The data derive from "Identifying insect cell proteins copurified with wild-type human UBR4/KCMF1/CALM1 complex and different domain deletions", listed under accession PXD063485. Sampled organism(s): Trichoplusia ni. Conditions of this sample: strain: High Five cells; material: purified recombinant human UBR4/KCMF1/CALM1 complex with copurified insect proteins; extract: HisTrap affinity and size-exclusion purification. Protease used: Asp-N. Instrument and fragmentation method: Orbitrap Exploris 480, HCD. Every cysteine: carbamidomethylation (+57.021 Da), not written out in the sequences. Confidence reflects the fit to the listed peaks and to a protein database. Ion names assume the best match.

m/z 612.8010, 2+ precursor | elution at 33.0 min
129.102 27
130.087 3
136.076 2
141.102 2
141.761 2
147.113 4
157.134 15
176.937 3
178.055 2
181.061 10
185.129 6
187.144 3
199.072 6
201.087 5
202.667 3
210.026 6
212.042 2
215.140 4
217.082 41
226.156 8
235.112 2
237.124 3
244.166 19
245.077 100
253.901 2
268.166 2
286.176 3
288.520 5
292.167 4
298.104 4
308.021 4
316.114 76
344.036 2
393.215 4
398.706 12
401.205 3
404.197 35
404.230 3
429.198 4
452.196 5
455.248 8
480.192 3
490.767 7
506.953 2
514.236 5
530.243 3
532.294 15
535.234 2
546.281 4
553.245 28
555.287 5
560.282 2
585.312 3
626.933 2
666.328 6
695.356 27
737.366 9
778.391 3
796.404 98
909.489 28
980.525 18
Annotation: 147.113: y1, 244.166: y2, 404.197: y3, 532.294: y4, 695.356: y5, 796.404: y6, 398.706: y6^2+, 909.489: y7, 455.248: y7^2+, 980.525: y8, 490.767: y8^2+, 555.287: y9^2+, 245.077: b2, 316.114: b3, 429.198: b4, 530.243: b5, 129.102: y1-H2O, 130.087: y1-NH3, 226.156: y2-H2O, 778.391: y6-H2O, 546.281: y9-H2O^2+, 298.104: b3-H2O, 217.082: a2, 401.205: a4, 157.134: AI-CO internal, 185.129: AI internal, 187.144: IT-CO internal, 201.087: EA internal, 215.140: IT internal, 268.166: AIT-H2O internal, 286.176: AIT internal, 292.167: YK internal, 393.215: TYK internal, 452.196: YKC internal, 553.245: TYKC internal, 136.076: Y immonium
Match: DEAITYKCPK
Posterior probability: 99%
Close rivals: none
Modifications: only the fixed ones; Precursor mass error: +1.5 ppm; Matched intensity: 87%; Cleavages seen: 9 of 9; Neutral mass: 1223.587 Da; Order not fixed by the main ion series: none